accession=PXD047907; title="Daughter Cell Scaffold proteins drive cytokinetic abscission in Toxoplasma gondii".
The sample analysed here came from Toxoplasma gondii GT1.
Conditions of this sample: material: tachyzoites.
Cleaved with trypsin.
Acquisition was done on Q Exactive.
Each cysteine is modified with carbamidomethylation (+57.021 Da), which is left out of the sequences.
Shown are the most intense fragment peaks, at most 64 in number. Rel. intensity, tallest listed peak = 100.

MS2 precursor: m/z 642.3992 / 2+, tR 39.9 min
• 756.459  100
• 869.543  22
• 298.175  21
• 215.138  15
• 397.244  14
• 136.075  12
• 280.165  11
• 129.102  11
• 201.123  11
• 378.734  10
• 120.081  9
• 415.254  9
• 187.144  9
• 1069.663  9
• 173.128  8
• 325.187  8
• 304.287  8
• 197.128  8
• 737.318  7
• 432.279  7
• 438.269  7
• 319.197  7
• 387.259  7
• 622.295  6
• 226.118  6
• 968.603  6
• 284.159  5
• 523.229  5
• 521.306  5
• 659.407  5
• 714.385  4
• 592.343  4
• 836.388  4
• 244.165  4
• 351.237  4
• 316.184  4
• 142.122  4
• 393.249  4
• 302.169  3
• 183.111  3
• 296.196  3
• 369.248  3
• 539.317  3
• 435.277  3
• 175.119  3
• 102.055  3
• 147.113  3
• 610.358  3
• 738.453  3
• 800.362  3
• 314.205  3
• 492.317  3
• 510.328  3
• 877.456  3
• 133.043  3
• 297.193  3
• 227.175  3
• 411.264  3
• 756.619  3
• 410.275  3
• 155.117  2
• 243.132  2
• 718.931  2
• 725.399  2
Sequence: LTTVLPGAVLTAK
Certainty: confident
Modifications: none
Chemical formula: C59H106N14O17
Monoisotopic mass: 1282.7860 Da
Share of listed intensity explained: 67%
Cleavages seen: 8 of 12
Order taken from the database: L1-T2, G7-V9, T11-A12
Annotated peaks: 129.102 = y1-H2O, 147.113 = y1, 187.144 = a2, 197.128 = b2-H2O, 201.123 = y2-NH3, 215.138 = b2, 226.118 = int. PGA, 296.196 = int. TVL-H2O, 298.175 = b3-H2O, 302.169 = y3-NH3, 314.205 = int. TVL, 316.184 = b3, 319.197 = y3, 325.187 = int. PGAV, 378.734 = y8²⁺, 387.259 = a4, 397.244 = b4-H2O, 415.254 = b4, 432.279 = y4, 435.277 = y9²⁺, 438.269 = int. PGAVL, 510.328 = b5-H2O, 539.317 = int. PGAVLT, 659.407 = y7, 738.453 = y8-H2O, 756.459 = y8, 869.543 = y9, 968.603 = y10, 1069.663 = y11